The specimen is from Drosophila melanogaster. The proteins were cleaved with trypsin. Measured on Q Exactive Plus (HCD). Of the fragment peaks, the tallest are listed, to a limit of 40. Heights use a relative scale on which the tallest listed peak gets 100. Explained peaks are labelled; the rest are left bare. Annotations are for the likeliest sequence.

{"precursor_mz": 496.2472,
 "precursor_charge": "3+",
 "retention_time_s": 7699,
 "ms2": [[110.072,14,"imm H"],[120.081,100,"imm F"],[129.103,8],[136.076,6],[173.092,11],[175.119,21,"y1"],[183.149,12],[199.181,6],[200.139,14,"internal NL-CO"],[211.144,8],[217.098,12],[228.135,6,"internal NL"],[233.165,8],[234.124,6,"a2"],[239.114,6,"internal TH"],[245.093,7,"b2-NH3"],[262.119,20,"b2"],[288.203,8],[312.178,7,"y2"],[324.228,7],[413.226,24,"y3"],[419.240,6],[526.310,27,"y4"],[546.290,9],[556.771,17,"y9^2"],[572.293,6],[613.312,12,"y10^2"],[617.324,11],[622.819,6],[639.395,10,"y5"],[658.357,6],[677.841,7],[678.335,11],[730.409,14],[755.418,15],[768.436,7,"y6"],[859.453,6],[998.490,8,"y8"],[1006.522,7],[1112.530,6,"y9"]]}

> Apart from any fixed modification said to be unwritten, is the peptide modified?
No, there is none to report.

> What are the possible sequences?
FNLNDDELLTHR
Confidence in the match: 0.99
Other possibilities: -

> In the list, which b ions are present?
b2.

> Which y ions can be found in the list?
y1, y2, y3, y4, y5, y6, y8, y9 and y10.